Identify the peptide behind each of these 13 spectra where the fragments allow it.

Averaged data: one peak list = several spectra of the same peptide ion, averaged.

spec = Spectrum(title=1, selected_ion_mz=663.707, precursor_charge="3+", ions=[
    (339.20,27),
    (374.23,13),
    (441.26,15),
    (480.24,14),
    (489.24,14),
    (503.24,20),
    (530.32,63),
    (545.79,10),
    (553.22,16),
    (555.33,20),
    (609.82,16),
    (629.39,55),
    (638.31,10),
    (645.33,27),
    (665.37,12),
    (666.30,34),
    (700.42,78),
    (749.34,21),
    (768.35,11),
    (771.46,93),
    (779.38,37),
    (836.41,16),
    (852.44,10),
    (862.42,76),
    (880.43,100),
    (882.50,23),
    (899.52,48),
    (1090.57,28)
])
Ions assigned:
374.23: y3 +VQK
530.32: y5 +GV
629.39: y6 +V
700.42: y7 +A
771.46: y8 +A
899.52: y9 +Q
555.33: y11²⁺ +PL
503.24: b4
666.30: b5 +Y
779.38: b6 +L
880.43: b7 +T
1090.57: b9 +PL
882.50: y9-NH3
862.42: b7-H2O
638.31: a5
852.44: a7
339.20: PLQ internal
553.22: PYEY internal
Top candidate: IPYEYLTPLQAAVGVVQK [98%]
Matched intensity: 83%

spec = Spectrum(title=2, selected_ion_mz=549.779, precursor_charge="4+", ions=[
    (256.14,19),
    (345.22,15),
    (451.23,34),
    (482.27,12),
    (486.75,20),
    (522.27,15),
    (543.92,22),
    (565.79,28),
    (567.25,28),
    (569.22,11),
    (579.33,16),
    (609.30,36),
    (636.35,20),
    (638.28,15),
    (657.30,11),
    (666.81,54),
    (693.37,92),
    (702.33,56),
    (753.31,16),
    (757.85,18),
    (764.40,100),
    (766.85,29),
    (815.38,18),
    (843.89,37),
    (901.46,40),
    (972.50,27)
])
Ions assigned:
345.22: y3 +AVR
482.27: y4 +H
579.33: y5 +P
636.35: y6 +G
693.37: y7 +G
764.40: y8 +A
901.46: y9 +H
451.23: y9²⁺
972.50: y10 +A
486.75: y10²⁺
522.27: y11²⁺ +A
565.79: y12²⁺ +S
609.30: y13²⁺ +S
666.81: y14²⁺ +N[Deamidated]
702.33: y15²⁺ +A
766.85: y16²⁺ +E
815.38: y17²⁺ +P
543.92: y17³⁺
843.89: y18²⁺ +G
657.30: y20³⁺ +PW
757.85: y16-H2O²⁺
567.25: PWGPE internal
638.28: PWGPEA internal
Top candidate: ILPWGPEAN[Deamidated]SSAAHAGGPHAVR [99%]
Matched intensity: 94%

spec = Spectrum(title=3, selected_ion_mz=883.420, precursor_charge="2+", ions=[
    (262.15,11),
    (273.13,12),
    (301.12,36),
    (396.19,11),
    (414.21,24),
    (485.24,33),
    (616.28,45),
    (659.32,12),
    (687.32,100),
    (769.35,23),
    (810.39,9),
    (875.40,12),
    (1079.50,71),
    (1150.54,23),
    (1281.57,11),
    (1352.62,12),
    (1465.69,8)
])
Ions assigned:
262.15: y2 +SR
1079.50: y11
1150.54: y12 +A
1281.57: y13 +M
1352.62: y14 +A
1465.69: y15 +L
301.12: b2 +HY
414.21: b3 +L
485.24: b4 +A
616.28: b5 +M
687.32: b6 +A
396.19: b3-H2O
273.13: a2
659.32: a6
Top candidate: HYLAMAPGGLGAYSDSR [90%]
Matched intensity: 90%

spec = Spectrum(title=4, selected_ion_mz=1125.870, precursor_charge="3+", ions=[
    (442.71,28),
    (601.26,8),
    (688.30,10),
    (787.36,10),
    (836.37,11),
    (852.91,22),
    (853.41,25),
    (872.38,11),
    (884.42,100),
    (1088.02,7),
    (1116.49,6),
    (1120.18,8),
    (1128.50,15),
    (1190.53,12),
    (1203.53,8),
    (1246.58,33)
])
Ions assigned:
787.36: y7
884.42: y8 +P
442.71: y8²⁺
852.91: y17²⁺
601.26: b6
688.30: b7 +S
872.38: b9 +PS
1116.49: b11 +PF
1203.53: b12 +S
836.37: b16²⁺
1246.58: b25²⁺
1120.18: precursor-NH3³⁺
853.41: y17²⁺+i
Top candidate: HVSGGYSPSPFSPELEPNGGDGPILPPPTEMGR [90%]
Matched intensity: 89%

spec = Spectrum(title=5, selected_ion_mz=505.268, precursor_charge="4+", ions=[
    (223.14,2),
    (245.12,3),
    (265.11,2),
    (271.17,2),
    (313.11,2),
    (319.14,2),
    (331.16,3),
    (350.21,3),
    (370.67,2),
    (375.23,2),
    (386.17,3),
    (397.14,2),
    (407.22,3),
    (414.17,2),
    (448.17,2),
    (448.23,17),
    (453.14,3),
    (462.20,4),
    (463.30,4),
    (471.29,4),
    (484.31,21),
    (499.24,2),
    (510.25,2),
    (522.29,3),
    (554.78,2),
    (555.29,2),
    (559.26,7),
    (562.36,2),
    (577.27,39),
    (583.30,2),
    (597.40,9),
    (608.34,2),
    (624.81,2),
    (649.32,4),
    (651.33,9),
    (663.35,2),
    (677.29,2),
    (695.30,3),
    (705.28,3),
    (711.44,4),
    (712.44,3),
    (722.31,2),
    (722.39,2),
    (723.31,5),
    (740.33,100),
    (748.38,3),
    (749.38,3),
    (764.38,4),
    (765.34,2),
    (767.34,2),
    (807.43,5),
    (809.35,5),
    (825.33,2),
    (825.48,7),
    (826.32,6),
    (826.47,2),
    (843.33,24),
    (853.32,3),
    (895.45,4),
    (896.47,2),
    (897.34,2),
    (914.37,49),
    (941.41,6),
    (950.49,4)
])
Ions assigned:
471.29: y4
608.34: y5 +H
722.39: y6 +N
950.49: y8 +DI
554.78: y10²⁺ +GT
583.30: y11²⁺ +G
350.21: b3 +HIV
463.30: b4 +L
562.36: b5 +V
223.14: b4-H2O²⁺
555.29: y10²⁺+i
Top candidate: HIVLVGSM[Oxidation]GGTDINHPLNK [90%]
Matched intensity: 7%

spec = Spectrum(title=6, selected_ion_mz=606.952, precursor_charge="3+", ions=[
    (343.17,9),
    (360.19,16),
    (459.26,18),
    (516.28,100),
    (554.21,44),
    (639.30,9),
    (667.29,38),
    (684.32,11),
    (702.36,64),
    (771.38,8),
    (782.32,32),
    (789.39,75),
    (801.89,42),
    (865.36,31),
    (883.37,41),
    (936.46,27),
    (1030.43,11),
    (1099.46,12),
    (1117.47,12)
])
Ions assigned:
360.19: y3 +ANR
459.26: y4 +V
516.28: y5 +G
702.36: y6 +W
789.39: y7 +S
936.46: y8 +F
554.21: b5
667.29: b6 +I
782.32: b7 +N[Deamidated]
883.37: b8 +T
1030.43: b9 +F
1117.47: b10 +S
343.17: y3-NH3
771.38: y7-H2O
865.36: b8-H2O
1099.46: b10-H2O
639.30: a6
Top candidate: HETADIN[Deamidated]TFSWGVANR [99%]
Matched intensity: 91%

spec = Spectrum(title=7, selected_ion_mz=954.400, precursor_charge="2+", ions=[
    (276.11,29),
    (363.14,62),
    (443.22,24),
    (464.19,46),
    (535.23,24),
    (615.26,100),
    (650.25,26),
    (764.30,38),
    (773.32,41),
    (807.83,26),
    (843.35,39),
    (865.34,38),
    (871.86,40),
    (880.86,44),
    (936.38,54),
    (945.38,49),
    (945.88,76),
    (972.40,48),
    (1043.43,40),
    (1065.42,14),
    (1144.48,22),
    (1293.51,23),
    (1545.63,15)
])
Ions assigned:
276.11: y2 +QE
363.14: y3 +S
464.19: y4 +T
535.23: y5 +A
650.25: y6 +D
764.30: y7 +N
865.34: y8 +T
936.38: y9 +A
1065.42: y10 +E
1293.51: y12 +PM
443.22: b5
615.26: b7 +GD
843.35: b9 +PM
972.40: b10 +E
1043.43: b11 +A
1144.48: b12 +T
1545.63: b16
773.32: b16²⁺
880.86: b18²⁺ +SQ
807.83: b17-H2O²⁺
871.86: b18-H2O²⁺
945.38: precursor-H2O²⁺
945.88: precursor-NH3²⁺
Top candidate: KGDAAGDPMEATNDATSQE [99%]
Matched intensity: 100%

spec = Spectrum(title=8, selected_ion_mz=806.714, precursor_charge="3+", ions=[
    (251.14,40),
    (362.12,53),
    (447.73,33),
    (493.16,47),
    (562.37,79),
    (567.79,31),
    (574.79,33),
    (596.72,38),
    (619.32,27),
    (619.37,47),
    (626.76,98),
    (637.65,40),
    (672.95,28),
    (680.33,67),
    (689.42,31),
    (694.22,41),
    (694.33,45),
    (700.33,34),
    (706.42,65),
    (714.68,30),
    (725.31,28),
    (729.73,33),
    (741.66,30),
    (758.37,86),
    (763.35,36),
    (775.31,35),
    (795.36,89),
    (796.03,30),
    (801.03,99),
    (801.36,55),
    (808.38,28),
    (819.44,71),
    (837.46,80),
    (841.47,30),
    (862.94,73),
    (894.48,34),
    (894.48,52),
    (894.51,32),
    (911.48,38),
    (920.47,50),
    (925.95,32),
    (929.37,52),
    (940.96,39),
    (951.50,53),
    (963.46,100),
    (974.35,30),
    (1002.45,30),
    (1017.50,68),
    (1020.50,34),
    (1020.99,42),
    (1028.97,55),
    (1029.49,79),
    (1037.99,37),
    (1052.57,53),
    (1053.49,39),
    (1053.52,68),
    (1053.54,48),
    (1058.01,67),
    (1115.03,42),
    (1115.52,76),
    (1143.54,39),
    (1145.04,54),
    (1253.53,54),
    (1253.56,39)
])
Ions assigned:
626.76: y12²⁺
251.14: b2 +HI
562.37: b5 +VLV
619.37: b6 +G
706.42: b7 +S
837.46: b8 +M
894.48: b9 +G
447.73: b9²⁺
951.50: b10 +G
1052.57: b11 +T
758.37: b15²⁺
920.47: b18²⁺ +PLN
1029.49: b20²⁺ +SM
1058.01: b21²⁺ +G
1115.03: b22²⁺ +N
1143.54: b23²⁺ +G
725.31: y14-H2O²⁺
819.44: b8-H2O
574.79: b12-H2O²⁺
911.48: b18-H2O²⁺
1020.50: b20-H2O²⁺
1020.99: b20-NH3²⁺
801.03: precursor-NH3³⁺
801.36: precursor-NH3³⁺+i
1115.52: b22²⁺+i
Top candidate: HIVLVGSMGGTNPN[Deamidated]HPLNSMGNGN [30%] / HIVLVGSMGGTNPNHPLNSMGN[Deamidated]GN [30%] / HIVLVGSMGGTNPNHPLN[Deamidated]SMGNGN [30%] / HIVLVGSMGGTN[Deamidated]PNHPLNSMGNGN [5%]
The doubt is over which residue is modified.

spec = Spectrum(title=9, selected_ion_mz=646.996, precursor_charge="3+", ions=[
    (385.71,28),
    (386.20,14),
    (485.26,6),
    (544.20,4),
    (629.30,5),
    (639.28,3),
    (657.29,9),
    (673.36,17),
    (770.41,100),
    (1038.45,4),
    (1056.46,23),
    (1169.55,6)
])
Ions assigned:
673.36: y7
770.41: y8 +P
385.71: y8²⁺
544.20: b5
657.29: b6 +I
1056.46: b11
1169.55: b12 +I
639.28: b6-H2O
1038.45: b11-H2O
629.30: a6
386.20: y8²⁺+i
Top candidate: GWDQGIVGGEGIPPMLAGGK [90%]
Matched intensity: 97%

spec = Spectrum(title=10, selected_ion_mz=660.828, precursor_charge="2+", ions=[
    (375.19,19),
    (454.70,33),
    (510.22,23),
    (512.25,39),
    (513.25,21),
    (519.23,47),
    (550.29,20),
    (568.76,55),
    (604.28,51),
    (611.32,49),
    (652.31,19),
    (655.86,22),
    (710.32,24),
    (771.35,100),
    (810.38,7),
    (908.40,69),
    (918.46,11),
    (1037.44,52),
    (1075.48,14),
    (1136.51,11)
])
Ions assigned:
375.19: y3 +EAR
512.25: y4 +H
611.32: y5 +V
771.35: y6 +C[Carbamidomethyl]
908.40: y7 +H
454.70: y7²⁺
1037.44: y8 +E
519.23: y8²⁺
1136.51: y9 +V
568.76: y9²⁺
604.28: y10²⁺ +A
550.29: b5
710.32: b6 +C[Carbamidomethyl]
1075.48: b9 +VHE
510.22: y8-H2O²⁺
652.31: precursor-NH3²⁺
513.25: y4+i
Top candidate: LAVEHC[Carbamidomethyl]VHEAR [99%]
Matched intensity: 94%

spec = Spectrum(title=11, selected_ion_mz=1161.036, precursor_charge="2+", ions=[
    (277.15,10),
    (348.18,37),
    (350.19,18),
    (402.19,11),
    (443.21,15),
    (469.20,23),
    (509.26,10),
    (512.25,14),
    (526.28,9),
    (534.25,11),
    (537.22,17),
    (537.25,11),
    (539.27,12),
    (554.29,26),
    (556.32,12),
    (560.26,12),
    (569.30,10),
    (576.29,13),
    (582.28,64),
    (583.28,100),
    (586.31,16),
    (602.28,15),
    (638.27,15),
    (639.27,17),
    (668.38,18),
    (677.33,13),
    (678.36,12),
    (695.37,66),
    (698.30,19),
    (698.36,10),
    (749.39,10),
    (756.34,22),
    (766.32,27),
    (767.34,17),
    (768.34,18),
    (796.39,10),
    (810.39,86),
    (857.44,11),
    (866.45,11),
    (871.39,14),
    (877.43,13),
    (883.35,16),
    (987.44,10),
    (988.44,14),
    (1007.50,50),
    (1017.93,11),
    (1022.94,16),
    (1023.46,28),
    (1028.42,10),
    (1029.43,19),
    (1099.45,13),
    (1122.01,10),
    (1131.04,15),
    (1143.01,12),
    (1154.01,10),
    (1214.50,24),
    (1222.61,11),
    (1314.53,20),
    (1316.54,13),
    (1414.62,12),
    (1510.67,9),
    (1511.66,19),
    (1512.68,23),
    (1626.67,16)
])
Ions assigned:
537.22: y4
638.27: y5 +T
766.32: y6 +Q
1028.42: y8 +FD
1099.45: y9 +A
1214.50: y10 +N[Deamidated]
1414.62: y12 +VT
1511.66: y13 +P
756.34: y13²⁺
1626.67: y14 +D
987.44: y17²⁺ +AYI
1022.94: y18²⁺ +A
277.15: b2 +IY
348.18: b3 +A
582.28: b5 +AY
695.37: b6 +I
810.39: b7 +D
1222.61: b11
554.29: a5
469.20: YAAY internal
1023.46: y18²⁺+i
1512.68: y13+i
Top candidate: IYAAYIDPVTN[Deamidated]AFDQTQM[Oxidation]DK [98%]
Matched intensity: 46%

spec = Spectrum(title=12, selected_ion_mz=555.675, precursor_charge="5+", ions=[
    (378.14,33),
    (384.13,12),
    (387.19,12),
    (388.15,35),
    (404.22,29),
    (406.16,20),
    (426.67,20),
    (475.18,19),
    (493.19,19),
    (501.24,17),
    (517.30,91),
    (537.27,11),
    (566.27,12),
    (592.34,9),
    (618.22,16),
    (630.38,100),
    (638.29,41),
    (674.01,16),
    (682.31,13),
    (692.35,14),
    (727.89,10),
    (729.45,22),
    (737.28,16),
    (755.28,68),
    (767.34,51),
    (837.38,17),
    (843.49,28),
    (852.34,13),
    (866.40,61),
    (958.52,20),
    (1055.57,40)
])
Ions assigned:
404.22: y3 +TQR
517.30: y4 +I
630.38: y5 +L
729.45: y6 +V
843.49: y7 +N
958.52: y8 +D
1055.57: y9 +P
592.34: y10²⁺ +K
727.89: y13²⁺ +N[Deamidated]GV
674.01: y18³⁺
406.16: b3 +HMH
493.19: b4 +S
755.28: b6 +FD
378.14: b6²⁺
852.34: b7 +P
426.67: b7²⁺
387.19: y3-NH3
388.15: b3-H2O
475.18: b4-H2O
737.28: b6-H2O
566.27: PPYAH internal
Top candidate: HMHSFDPPYAHN[Deamidated]GVKPDNVLITQR [99%]
Matched intensity: 71%

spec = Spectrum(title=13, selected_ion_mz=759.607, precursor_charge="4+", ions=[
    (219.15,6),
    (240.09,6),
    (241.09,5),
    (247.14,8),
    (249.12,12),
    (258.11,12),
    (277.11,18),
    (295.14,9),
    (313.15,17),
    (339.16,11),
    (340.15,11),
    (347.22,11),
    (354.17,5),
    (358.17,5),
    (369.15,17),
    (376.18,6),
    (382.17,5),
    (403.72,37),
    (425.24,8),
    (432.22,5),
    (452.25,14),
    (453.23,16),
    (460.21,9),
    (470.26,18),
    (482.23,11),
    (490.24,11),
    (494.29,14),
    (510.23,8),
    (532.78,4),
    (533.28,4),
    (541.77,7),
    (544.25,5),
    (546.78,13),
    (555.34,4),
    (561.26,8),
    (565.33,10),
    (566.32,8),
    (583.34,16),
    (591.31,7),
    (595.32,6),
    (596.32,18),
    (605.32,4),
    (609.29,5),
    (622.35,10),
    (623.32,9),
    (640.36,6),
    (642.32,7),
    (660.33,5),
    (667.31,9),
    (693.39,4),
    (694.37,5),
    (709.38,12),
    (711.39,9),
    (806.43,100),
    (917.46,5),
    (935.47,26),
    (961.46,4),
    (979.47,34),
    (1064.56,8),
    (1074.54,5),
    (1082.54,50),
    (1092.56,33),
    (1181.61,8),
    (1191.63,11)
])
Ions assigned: no ion series assigned
Top candidate: HLDC[Carbamidomethyl]AADYQNEAEVGDALAEAFQTGLVK [60%]

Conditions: Species: Zea mays. Precursors were fragmented using CID.